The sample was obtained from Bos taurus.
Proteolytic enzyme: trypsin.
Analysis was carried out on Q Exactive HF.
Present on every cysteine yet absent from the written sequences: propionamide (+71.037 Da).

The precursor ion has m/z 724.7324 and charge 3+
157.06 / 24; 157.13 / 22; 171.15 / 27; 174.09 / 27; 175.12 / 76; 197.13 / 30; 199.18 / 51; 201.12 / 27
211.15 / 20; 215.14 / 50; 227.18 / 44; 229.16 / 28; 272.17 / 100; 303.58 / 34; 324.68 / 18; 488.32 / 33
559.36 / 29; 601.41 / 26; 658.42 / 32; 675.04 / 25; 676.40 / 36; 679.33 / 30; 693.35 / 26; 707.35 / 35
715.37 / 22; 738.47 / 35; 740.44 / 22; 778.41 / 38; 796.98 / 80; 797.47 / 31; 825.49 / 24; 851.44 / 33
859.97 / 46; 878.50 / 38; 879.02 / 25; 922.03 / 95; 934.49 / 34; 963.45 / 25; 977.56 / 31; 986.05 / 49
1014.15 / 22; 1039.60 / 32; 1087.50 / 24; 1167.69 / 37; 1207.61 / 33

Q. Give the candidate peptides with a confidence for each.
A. NSQSYIQAIKDVSHLIISR - high, 99%

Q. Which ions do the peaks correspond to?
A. 174.09: a2, 175.12: y1, 488.32: y4, 601.41: y5, 676.40: y12^2, 738.47: y6, 740.44: y13^2, 796.98: y14^2, 825.49: y7, 878.50: y15^2, 922.03: y16^2, 977.56: y17-NH3^2, 986.05: y17^2, 1039.60: y9, 1167.69: y10